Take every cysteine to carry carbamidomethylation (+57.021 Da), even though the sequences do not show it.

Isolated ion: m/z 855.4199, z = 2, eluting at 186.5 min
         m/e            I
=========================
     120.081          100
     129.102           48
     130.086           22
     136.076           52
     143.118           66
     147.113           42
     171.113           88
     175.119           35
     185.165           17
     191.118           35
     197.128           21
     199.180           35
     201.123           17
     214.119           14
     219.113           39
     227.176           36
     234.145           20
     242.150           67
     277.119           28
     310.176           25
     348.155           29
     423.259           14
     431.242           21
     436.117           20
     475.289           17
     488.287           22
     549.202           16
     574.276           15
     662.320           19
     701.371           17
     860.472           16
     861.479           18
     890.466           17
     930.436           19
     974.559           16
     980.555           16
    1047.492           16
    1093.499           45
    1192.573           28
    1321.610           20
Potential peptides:
#1 AVAFEVYNDFMLYK (99%)
Modifications: none | Monoisotopic mass: 1708.8171 Da | Bond coverage: 10 of 13 | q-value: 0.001 | From protein: Dipeptidyl peptidase 1 (CTSC, H0ZRP9) | Taxon: Taeniopygia guttata | Precursor neutral mass: 1708.825 Da | Peptide ends: one end was not made by the enzyme | Order not fixed by the main ion series: A1-V2, N8-D9, F10-M11
What each peak is: immonium F 120.081, b2+ 171.113, b3+ 242.150, a2+ 143.118, immonium Y 136.076, y1-H2O+ 129.102, y8+ 1093.499, y1+ 147.113, AF internal 219.113, AF-CO internal 191.118, AFE internal 348.155, y9+ 1192.573, FE internal 277.119, y2+ 310.176, y1-NH3+ 130.086, y10+ 1321.610, y7+ 930.436, y5+ 701.371, y3+ 423.259

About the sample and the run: This sample is of Taeniopygia guttata origin. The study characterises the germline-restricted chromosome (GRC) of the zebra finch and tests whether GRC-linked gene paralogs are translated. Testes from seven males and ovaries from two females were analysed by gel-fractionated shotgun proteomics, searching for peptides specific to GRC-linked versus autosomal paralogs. Proteins were cut into peptides with trypsin. Fragmentation: HCD; instrument: Q Exactive.